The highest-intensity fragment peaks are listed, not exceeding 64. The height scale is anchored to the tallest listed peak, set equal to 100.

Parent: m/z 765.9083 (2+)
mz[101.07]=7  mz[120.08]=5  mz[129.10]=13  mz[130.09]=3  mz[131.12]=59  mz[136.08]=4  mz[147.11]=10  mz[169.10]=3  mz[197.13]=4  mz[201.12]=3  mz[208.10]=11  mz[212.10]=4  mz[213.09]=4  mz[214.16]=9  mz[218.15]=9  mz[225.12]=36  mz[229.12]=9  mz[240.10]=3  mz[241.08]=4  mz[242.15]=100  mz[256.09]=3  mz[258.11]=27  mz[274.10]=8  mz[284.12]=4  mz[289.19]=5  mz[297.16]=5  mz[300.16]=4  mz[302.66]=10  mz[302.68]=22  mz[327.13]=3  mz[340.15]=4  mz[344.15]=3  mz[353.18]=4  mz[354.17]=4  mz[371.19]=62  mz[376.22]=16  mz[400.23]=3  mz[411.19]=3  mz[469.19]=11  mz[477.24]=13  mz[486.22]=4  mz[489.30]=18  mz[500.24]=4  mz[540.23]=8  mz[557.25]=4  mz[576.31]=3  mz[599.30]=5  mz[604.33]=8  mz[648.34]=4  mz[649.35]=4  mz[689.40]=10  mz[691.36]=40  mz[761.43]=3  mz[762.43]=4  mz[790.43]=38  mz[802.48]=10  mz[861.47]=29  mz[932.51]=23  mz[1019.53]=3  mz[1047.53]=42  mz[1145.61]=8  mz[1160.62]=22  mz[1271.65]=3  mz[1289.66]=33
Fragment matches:
y1+ +K: 147.11
y2+ +A: 218.15
y3+ +A: 289.19
y4+ +S: 376.22
y5+ +L: 489.30
y6+ +D: 604.33
y7+ +S: 691.36
y8+ +V: 790.43
y9+ +A: 861.47
y10+ +A: 932.51
y11+ +D: 1047.53
y12+ +L: 1160.62
y13+ +E: 1289.66
b2+ +IQ: 242.15
b3+ +E: 371.19
b5+ +LD: 599.30
y1-H2O+: 129.10
y1-NH3+: 130.09
y2-NH3+: 201.12
y13-H2O+: 1271.65
b2-NH3+: 225.12
b3-H2O+: 353.18
b3-NH3+: 354.17
a2+: 214.16
internal-LD: 229.12
internal-QE-H2O: 240.10
internal-QE: 258.11
internal-LDA: 300.16
internal-QELD: 486.22
imm(Q): 101.07
Hits:
* IQELDAAVSDLSAAK: 0.99
Chemical formula: C65H111N17O25
Calculated monoisotopic mass: 1529.7937 Da
Precursor error: +5.4 ppm
Share of listed intensity explained: 70%
Bonds covered: 13 of 14
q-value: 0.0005
Observed mass: 1529.802 Da
Residues the ladder does not order: I1-Q2

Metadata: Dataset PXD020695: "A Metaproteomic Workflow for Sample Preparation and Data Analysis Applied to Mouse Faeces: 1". Sample conditions: organism: mouse gut metagenome; material: faeces. Enzyme used for proteolysis: trypsin. Mass spectrometer Q Exactive HF, fragmentation HCD.